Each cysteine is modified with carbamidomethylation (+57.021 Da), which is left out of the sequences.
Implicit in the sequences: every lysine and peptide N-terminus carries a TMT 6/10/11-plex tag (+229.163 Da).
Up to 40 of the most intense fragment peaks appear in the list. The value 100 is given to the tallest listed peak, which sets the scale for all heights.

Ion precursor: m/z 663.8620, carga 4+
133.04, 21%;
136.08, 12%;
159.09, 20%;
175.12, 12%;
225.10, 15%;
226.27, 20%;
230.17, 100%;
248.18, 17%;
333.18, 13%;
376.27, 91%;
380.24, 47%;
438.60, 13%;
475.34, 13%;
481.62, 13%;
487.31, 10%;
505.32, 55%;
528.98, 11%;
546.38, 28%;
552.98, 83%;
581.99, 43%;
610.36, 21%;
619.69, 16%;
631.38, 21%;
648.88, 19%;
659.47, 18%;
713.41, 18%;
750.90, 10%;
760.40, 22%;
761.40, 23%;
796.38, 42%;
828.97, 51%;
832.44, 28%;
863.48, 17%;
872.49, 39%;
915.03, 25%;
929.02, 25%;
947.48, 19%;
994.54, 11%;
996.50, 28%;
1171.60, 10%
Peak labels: 376.27 -> y1, 505.32 -> y2, 333.18 -> y3^2+, 796.38 -> y4, 996.50 -> y6, 947.48 -> y14^2+, 380.24 -> b3^2+, 438.60 -> b8^3+, 481.62 -> b9^3+, 828.97 -> b11^2+, 552.98 -> b11^3+, 872.49 -> b12^2+, 581.99 -> b12^3+, 929.02 -> b13^2+, 619.69 -> b13^3+, 994.54 -> b14^2+, 487.31 -> y2-18, 648.88 -> b8-17^2+, 713.41 -> b9-17^2+, 863.48 -> b12-18^2+, 133.04 -> C(cam) immonium, 230.17 -> whole tag
Plausible peptides:
1. KGDIVARDEVDSLMCEK, confident
Molecular formula: C104[13C]12H197N26[15N]3O36S2
Error: -1.6 ppm
Intensity explained: 70%
Source protein: Serine/threonine-protein kinase N2 (PKN2, Q16513)
Residues: 690-706
Species: Homo sapiens
Measured neutral mass: 2651.419 Da
Order not fixed by the main ion series: K1-D3, I4-D8, V10-D11

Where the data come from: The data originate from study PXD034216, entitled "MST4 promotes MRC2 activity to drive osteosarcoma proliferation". The sample originates from Homo sapiens. Conditions of this sample: strain: SaOS-2; material: osteosarcoma cells; tmt mix: MST4 overexpression and empty vector control, three replicates each. The peptides result from digestion with trypsin. How were the spectra acquired? On Orbitrap Fusion, using HCD.